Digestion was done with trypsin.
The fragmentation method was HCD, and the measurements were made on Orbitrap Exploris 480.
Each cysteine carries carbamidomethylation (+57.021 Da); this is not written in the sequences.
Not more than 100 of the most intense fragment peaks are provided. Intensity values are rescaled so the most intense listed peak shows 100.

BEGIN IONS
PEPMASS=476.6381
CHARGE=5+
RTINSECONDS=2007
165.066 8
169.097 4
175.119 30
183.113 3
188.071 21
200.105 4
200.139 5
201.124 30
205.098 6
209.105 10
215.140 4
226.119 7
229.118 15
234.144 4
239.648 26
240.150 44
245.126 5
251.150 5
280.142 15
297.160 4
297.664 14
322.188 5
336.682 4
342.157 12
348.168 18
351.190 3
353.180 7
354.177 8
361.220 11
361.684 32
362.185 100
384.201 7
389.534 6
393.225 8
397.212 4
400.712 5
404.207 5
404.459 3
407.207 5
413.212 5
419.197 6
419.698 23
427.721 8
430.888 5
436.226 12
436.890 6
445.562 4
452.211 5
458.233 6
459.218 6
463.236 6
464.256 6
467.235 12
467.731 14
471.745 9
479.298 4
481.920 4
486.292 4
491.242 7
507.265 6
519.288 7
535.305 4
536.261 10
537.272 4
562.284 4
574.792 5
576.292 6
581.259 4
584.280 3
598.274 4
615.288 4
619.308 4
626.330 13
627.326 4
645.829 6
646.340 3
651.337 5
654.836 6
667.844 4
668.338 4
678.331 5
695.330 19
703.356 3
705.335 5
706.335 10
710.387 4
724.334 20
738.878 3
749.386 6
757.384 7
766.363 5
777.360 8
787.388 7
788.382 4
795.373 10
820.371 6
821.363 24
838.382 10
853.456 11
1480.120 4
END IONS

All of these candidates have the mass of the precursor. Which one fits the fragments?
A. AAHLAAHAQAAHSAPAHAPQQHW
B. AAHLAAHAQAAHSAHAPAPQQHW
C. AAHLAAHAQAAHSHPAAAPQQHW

Option A: AAHLAAHAQAAHSAPAHAPQQHW. Matched b and y ion counts: 25 for A, 23 for B and 21 for C.

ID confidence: secure
Peak identities:
205.10 → y1
280.14 → b3
322.19 → int. AHL
336.68 → b7++
342.16 → y2
348.17 → y5++
354.18 → int. PQQ
384.20 → b12+++
393.23 → b4
413.21 → b13+++
427.72 → b9-NH3++
436.23 → b9++
436.89 → b14+++
452.21 → y7++
463.24 → b10-NH3++
464.26 → b5
471.75 → b10++
507.27 → b11++
535.31 → b6
536.26 → y9++
562.28 → b18+++
598.27 → y4
615.29 → y11++
619.31 → b13++
645.83 → b14-H2O++
654.84 → b14++
695.33 → y5
703.36 → b15++
738.88 → b16++
766.36 → y6
853.46 → b9-H2O